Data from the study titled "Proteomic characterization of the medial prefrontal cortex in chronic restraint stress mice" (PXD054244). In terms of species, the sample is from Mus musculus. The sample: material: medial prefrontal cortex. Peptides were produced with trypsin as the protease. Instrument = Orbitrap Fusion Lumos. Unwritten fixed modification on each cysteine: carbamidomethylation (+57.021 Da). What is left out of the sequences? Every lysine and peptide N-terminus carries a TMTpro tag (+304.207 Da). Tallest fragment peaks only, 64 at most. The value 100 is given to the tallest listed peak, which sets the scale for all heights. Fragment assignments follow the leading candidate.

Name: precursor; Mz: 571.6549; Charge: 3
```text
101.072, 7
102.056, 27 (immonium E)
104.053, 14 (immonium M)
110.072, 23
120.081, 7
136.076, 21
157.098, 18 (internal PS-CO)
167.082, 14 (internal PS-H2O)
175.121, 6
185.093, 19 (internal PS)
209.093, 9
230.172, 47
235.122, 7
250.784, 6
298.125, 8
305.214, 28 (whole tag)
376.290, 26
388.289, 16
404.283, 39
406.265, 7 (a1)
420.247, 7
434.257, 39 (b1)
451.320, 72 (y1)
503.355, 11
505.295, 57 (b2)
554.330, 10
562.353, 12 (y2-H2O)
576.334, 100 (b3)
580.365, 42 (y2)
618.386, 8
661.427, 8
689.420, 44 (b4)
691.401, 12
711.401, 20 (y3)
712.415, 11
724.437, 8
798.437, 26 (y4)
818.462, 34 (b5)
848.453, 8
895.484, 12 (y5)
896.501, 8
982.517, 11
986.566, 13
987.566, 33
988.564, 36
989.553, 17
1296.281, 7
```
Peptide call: EAALEPSMEK - 0.99
Formula: C62[13C]14H127N13[15N]4O24S
Calculated mass: 1711.9312 Da
Precursor error: +6.8 ppm
Bonds covered: 9 of 9
Source protein: Growth hormone-inducible transmembrane protein (Ghitm, Q91VC9)
Observed mass: 1711.943 Da
Residues whose order the peaks leave open: none